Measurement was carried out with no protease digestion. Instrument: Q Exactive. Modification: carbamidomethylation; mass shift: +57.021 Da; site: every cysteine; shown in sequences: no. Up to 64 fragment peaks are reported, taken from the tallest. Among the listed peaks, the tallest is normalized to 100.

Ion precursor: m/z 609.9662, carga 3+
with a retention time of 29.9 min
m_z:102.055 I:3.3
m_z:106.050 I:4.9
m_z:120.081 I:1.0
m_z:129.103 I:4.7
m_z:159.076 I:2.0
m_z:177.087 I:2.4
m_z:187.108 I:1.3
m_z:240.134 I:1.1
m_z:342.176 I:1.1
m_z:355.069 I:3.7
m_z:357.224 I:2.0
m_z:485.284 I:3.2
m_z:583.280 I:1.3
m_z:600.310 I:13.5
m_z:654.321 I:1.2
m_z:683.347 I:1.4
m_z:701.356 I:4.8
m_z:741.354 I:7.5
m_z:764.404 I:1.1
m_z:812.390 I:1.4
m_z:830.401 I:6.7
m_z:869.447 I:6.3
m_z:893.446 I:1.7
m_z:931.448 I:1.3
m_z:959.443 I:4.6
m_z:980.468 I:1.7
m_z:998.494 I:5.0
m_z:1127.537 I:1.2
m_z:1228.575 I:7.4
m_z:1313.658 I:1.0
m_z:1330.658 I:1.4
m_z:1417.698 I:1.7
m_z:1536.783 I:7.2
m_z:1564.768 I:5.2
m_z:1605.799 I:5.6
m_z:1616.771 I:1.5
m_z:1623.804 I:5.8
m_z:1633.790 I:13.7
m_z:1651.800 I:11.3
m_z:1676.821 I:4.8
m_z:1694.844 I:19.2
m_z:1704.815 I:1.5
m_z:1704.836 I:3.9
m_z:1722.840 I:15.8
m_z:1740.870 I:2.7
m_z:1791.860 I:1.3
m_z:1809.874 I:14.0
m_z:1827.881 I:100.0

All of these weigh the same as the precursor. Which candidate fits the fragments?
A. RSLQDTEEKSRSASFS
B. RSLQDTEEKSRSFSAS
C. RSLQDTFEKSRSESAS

The answer is B. Per candidate, the matched b and y ions number 16 for A, 19 for B and 12 for C.

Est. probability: 0.99
Matched peaks: 1827.881 -> precursor | 1694.844 -> a15 | 1722.840 -> b15 | 1633.790 -> b14-H2O | 600.310 -> b5 | 1651.800 -> b14 | 741.354 -> y7 | 1228.575 -> y11 | 1536.783 -> a13 | 830.401 -> b7 | 869.447 -> y8 | 1623.804 -> a14 | 1564.768 -> b13 | 998.494 -> y9 | 106.050 -> y1 | 701.356 -> b6 | 959.443 -> b8 | 1704.836 -> b15-H2O | 102.055 -> immonium E | 485.284 -> b4 | 177.087 -> y2 | 357.224 -> b3 | 159.076 -> y2-H2O | 980.468 -> y9-H2O | 1417.698 -> b12 | 1330.658 -> b11 | 812.390 -> b7-H2O | 683.347 -> b6-H2O | 931.448 -> a8 | 583.280 -> b5-NH3 | 1127.537 -> y10 | 654.321 -> y6 | 342.176 -> b6-H2O++ | 1313.658 -> b11-NH3 | 120.081 -> immonium F